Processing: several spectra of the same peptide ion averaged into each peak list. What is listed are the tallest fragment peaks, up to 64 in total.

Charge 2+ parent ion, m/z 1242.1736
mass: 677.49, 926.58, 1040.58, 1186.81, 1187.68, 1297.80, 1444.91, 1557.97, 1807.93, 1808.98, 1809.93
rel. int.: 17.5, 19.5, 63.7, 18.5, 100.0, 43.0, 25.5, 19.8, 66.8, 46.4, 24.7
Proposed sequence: [+304.2054]-AEGAMYLFPC[+57.0215]LHLPQK[+304.2054]
Confidence: fairly confident, 90%
Mods: an iTRAQ 8-plex tag on the N-terminus, carbamidomethylation on C10 and an iTRAQ 8-plex tag on K16
Matched intensity: 77%
Cleavages seen: 5 of 15
Source protein: Alanine aminotransferase 1, mitochondrial (ALAAT1, F4I7I0)
Position in protein: 454-469
Organism: Arabidopsis thaliana
Residues the ladder does not order: A1-L7, P9-C10, H12-L13, P14-K16
Fragment annotation:
1187.68,b8
1807.93,b13
1040.58,b7
1808.98,b13 iso1
1444.91,b10
1557.97,b11
926.58,y5

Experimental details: Species sampled: Arabidopsis thaliana. The technique used to fragment the peptides was CID. Fragments were measured at unit resolution, so match them within 0.5 m/z.